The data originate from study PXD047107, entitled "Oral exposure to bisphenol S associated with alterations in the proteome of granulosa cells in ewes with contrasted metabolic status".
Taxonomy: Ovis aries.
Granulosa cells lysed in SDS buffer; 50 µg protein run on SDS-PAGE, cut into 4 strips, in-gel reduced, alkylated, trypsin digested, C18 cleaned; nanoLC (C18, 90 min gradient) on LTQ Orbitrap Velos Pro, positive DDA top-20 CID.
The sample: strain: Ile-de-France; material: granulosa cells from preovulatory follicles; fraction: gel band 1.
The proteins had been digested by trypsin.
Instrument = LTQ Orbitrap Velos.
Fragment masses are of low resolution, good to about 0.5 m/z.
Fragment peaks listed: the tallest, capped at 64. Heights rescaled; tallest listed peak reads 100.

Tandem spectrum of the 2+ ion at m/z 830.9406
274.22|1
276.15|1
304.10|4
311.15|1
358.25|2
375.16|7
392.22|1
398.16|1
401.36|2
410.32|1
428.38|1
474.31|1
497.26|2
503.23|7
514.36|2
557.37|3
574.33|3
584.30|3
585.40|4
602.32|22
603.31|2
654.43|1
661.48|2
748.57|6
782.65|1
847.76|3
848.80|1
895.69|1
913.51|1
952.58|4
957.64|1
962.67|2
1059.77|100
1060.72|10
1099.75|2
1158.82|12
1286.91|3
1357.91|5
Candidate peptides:
#1 C(pam)EAQVPDVSFLLLR	75%
#2 something else	25%
Observed mass: 1659.867 Da
Annotated peaks: 401.36 -> y3 +LLR, 661.48 -> y5 +FL, 748.57 -> y6 +S, 847.76 -> y7 +V, 962.67 -> y8 +D, 1059.77 -> y9 +P, 1158.82 -> y10 +V, 1286.91 -> y11 +Q, 1357.91 -> y12 +A, 304.10 -> b2 +C(pam)E, 375.16 -> b3 +A, 503.23 -> b4 +Q, 602.32 -> b5 +V, 913.51 -> b8 +PDV, 584.30 -> b5-H2O, 585.40 -> b5-NH3, 276.15 -> a2, 574.33 -> a5, 603.31 -> b5 isotope, 848.80 -> y7 isotope, 1060.72 -> y9 isotope